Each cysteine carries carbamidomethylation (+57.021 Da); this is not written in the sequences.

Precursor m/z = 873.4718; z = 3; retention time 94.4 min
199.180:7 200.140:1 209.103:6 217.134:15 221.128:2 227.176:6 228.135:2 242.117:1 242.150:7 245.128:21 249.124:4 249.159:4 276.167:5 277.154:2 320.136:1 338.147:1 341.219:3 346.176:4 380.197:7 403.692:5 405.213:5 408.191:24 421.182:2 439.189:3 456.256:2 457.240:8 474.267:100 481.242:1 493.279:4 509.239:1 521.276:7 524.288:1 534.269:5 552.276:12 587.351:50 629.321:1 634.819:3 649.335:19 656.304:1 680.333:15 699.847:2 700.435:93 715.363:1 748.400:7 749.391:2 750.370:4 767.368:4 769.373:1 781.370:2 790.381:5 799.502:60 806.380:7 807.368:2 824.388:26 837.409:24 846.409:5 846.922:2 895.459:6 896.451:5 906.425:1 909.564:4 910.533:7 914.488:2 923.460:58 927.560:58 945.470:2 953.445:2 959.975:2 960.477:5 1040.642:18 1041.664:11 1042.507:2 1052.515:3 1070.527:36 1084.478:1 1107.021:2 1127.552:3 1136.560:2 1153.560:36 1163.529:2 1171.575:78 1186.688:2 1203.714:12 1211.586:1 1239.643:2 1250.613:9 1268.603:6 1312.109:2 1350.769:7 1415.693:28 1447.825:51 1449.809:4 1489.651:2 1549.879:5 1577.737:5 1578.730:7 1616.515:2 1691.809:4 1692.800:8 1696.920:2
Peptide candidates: {"HAETIQSGVFTPFYLQVIIPTTR": "99%"}
Calculated monoisotopic mass: 2617.3904 Da
Bonds covered: 19 of 22
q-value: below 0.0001
Species: Sordaria macrospora
Interpreted peaks: y2+ (276.17); y4+ (474.27); y5+ (587.35); y6+ (700.44); y7+ (799.50); y8+ (927.56); y9+ (1040.64); y10+ (1203.71); y11+ (1350.77); y12+ (1447.83); b2+ (209.10); b3+ (338.15); b4+ (439.19); b5+ (552.28); b6+ (680.33); b7+ (767.37); b8+ (824.39); b9+ (923.46); b10+ (1070.53); b11+ (1171.58); b12++ (634.82); b13+ (1415.69); b17++ (959.98); y4-H2O+ (456.26); y4-NH3+ (457.24); y8-H2O+ (909.56); y8-NH3+ (910.53); y10-NH3+ (1186.69); b3-H2O+ (320.14); b4-H2O+ (421.18); b5-H2O+ (534.27); b8-H2O+ (806.38); b8-NH3+ (807.37); b8-H2O++ (403.69); b9-NH3+ (906.43); b10-H2O+ (1052.52); b11-H2O+ (1153.56); b12-H2O+ (1250.61); b13-NH3++ (699.85); b14-NH3++ (781.37); b15-H2O++ (837.41); a9+ (895.46); int II-CO (199.18); int QV-CO (200.14); int PF-CO (217.13); int FT-CO (221.13); int II (227.18); int QV (228.14); int IQ (242.15); int PF (245.13); int FT (249.12); int YL-CO (249.16); int YL (277.15); int LQV (341.22); int FTP (346.18); int YLQ (405.21); int PFY (408.19); int TPFY (509.24); int PFYL (521.28); int PFYLQ (649.34); int PFYLQV (748.40)

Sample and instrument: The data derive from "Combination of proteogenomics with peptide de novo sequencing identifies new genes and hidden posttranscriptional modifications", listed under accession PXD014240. The sample under study is from Sordaria macrospora. Sample conditions: strain: R19027 (wild type); genotype: wild type; genome: PRJNA391581; material: mycelium; time: 7 days; medium: BMM liquid medium; method: trypsin digestion, pH 8. For digestion, trypsin was used.